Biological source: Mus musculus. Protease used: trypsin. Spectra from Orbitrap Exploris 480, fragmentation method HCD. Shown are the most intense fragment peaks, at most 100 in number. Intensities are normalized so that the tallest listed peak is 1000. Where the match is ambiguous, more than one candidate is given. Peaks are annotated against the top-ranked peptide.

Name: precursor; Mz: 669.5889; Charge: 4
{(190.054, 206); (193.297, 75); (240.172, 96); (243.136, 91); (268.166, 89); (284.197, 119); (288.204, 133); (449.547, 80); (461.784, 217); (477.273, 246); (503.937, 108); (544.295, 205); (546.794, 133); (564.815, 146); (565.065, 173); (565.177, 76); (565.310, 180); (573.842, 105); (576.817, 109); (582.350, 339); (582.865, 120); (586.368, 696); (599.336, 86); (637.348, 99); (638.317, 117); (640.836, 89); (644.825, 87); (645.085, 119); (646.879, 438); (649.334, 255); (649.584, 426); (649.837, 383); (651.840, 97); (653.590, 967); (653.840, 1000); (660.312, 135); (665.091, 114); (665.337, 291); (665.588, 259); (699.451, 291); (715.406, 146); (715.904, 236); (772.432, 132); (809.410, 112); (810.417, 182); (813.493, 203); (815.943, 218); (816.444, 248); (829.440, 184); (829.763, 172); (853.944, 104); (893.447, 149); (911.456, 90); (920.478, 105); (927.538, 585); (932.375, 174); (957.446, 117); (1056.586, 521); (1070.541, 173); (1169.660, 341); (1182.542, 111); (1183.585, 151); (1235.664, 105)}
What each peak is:
599.336  y5
461.784  y8 2+ +PIL
582.350  y10 2+ +QL
646.879  y11 2+ +E
715.406  y12 2+ +H
477.273  y12 3+
772.432  y13 2+ +N
815.943  y14 2+ +S
544.295  y14 3+
564.815  y19 4+
829.440  y21 3+ +DD
190.054  b1 +(ac)-M(ox)
932.375  b7
573.842  y10-NH3 2+
1182.542  b10-CH4SO
653.590  precursor-CH4SO 4+
665.091  precursor-H2O 4+
665.337  precursor-NH3 4+
565.065  y19 4+ isotope
653.840  precursor-CH4SO 4+ isotope
665.588  precursor-NH3 4+ isotope
715.904  y12 2+ isotope
816.444  y14 2+ isotope
Match: (ac)-M(ox)DDQRDLISNHEQLPILGNRPR
How sure: 90%
Runners-up: -
Modifications: acetylation on the N-terminus and oxidation on M1; Monoisotopic mass: 2674.3245 Da; Share of listed intensity explained: 46%; Cleavages seen: 10 of 21; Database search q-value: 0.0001; Protein match: H-2 class II histocompatibility antigen gamma chain (Cd74, P04441); Species: Mus musculus; Measured neutral mass: 2674.326 Da; Order not shown by the fragments: Q4-L7, Q13-L14, P15-L17, G18-R22
Likely interfering peptide: AVLENNLGAAVLR (2+), giving b3 284.197, y2 288.204, y6 586.368, y7 699.451, y8 813.493, y9 927.538, y10 1056.586, y11 1169.660